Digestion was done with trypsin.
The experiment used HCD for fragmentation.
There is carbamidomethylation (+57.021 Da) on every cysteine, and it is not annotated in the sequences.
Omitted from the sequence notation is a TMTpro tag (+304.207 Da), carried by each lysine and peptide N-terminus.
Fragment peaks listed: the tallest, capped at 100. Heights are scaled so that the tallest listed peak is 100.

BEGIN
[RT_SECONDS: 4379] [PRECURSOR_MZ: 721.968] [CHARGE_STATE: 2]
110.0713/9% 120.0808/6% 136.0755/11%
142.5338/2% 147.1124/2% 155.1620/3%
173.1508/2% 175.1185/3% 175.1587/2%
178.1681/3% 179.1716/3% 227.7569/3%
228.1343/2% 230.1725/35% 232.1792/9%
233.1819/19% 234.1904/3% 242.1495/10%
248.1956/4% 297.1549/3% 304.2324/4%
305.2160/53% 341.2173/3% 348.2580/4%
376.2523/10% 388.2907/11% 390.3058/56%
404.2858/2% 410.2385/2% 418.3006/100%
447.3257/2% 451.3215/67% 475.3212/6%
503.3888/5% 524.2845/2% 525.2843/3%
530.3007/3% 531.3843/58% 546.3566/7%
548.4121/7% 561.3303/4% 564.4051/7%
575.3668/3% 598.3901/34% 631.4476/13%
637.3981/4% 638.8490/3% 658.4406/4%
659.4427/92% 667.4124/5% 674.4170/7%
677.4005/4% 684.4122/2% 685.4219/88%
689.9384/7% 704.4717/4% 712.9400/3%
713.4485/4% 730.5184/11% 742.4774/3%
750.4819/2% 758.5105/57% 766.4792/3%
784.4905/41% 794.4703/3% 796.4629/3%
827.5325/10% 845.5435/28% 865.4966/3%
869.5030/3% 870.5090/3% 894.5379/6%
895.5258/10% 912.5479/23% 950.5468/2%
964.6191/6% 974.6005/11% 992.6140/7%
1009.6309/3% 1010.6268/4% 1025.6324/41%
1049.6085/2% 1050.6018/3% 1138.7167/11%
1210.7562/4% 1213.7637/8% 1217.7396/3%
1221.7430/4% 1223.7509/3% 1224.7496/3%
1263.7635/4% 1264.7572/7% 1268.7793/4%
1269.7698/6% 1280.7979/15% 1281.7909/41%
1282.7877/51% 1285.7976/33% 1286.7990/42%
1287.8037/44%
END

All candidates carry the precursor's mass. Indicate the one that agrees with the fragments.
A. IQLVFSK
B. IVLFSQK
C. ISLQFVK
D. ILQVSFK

Answer: D

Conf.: confident
Fragment annotation:
y1+ 451.3215
y2+ 598.3901
y3+ 685.4219
y4+ 784.4905
y5+ 912.5479
y6+ 1025.6324
b1+ 418.3006
b2+ 531.3843
b3+ 659.4427
b4+ 758.5105
b5+ 845.5435
b6+ 992.6140
y3-H2O+ 667.4124
y4-H2O+ 766.4792
y5-H2O+ 894.5379
y5-NH3+ 895.5258
b5-H2O+ 827.5325
b6-H2O+ 974.6005
a1+ 390.3058
a2+ 503.3888
a3+ 631.4476
a4+ 730.5184
a6+ 964.6191
precursor-NH3++ 713.4485
int QV 228.1343
int LQ 242.1495
int LQV 341.2173
imm. F 120.0808
whole tag 305.2160